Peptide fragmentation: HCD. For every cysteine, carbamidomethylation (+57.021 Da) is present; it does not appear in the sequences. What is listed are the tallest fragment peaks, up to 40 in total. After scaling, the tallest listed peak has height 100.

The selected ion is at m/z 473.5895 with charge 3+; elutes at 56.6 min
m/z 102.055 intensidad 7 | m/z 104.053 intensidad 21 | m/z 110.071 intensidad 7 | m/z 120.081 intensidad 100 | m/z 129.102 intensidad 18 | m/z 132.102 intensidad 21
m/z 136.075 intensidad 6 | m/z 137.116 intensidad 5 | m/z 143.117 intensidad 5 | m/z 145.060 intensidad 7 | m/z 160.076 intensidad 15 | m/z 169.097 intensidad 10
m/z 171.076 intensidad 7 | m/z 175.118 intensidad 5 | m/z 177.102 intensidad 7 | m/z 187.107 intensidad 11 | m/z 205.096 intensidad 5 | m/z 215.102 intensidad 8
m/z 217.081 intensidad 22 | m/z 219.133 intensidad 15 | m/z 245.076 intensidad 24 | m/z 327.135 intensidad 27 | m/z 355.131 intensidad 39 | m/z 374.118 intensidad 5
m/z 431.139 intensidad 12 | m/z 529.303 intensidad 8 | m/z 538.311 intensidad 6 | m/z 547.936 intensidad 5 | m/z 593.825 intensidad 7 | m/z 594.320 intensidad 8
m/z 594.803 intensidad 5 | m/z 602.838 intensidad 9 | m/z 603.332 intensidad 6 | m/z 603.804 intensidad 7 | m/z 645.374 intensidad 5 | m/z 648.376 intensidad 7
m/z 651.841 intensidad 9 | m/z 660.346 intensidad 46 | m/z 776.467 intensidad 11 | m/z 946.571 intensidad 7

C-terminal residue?
Leucine or isoleucine, symbol L/I.

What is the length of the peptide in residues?
Number of residues: 13.

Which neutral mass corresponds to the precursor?
The calculation (m/z − 1.00728) × 3 returns 1417.747 Da.

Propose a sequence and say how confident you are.
  VDEEGLKKLMGSL (prob. 99%)

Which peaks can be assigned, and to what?
m/z 102.055: imm(E)
m/z 104.053: imm(M)
m/z 132.102: y1
m/z 187.107: a2
m/z 215.102: b2
m/z 219.133: y2
m/z 374.118: int. DEE
m/z 431.139: int. DEEG
m/z 529.303: y10-18^2+
m/z 538.311: y10^2+
m/z 593.825: y11-18^2+
m/z 594.320: y11-17^2+
m/z 602.838: y11^2+
m/z 648.376: y6
m/z 651.841: y12-17^2+
m/z 660.346: y12^2+
m/z 776.467: y7
m/z 946.571: y9

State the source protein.
Protein S100-A2 (S100A2, P29034), residues 51 to 63.

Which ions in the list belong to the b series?
b2.

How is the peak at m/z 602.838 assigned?
The m/z 602.838 peak is y11^2+, meaning the last 11 residues (EEGLKKLMGSL), charge 2+.